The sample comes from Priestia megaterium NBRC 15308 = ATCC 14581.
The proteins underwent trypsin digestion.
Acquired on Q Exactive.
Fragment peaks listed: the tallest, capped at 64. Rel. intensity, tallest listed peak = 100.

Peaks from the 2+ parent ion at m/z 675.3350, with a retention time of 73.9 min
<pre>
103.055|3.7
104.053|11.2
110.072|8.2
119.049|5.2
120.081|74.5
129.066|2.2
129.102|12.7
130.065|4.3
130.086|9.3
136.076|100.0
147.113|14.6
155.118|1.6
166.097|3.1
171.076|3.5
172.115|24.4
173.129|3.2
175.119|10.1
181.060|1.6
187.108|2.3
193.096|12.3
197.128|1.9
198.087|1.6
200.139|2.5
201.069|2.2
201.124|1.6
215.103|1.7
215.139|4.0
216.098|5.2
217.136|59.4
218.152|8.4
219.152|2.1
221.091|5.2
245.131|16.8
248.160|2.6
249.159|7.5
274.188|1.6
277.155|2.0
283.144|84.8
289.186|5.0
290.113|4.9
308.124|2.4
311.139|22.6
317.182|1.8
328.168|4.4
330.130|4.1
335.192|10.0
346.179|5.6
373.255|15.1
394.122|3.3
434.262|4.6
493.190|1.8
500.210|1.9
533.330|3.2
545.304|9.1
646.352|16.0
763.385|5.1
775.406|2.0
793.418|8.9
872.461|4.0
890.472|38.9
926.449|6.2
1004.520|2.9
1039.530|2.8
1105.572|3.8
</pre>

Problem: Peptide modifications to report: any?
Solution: The answer is no.

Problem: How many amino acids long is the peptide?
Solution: A total of 11 residues.

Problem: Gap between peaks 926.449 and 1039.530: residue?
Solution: The interval measures 113.081 and matches leucine or isoleucine (L/I), residue mass 113.084.

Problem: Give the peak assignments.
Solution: imm F (120.081), y1-H2O (129.102), y1-NH3 (130.086), imm Y (136.076), y1 (147.113), internal VS (187.108), internal DV (215.103), y2 (248.160), internal YL-CO (249.159), internal YL (277.155), a2 (283.144), b2 (311.139), y3-H2O (317.182), internal DDV (330.130), y3 (335.192), internal YDD (394.122), y4 (434.262), internal YDDV (493.190), y5 (533.330), y7 (763.385), y8 (926.449), y9 (1039.530)

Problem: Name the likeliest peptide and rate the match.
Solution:
#1 FYLYDDVVSTK 99%
Likely co-fragmented peptide: MITNPFTGDVVR (2+), giving y1 (175.119), b2 (245.131), y2 (274.188), b3 (346.179), y3 (373.255), y5 (545.304), y6 (646.352), y7 (793.418), y8 (890.472), y9 (1004.520)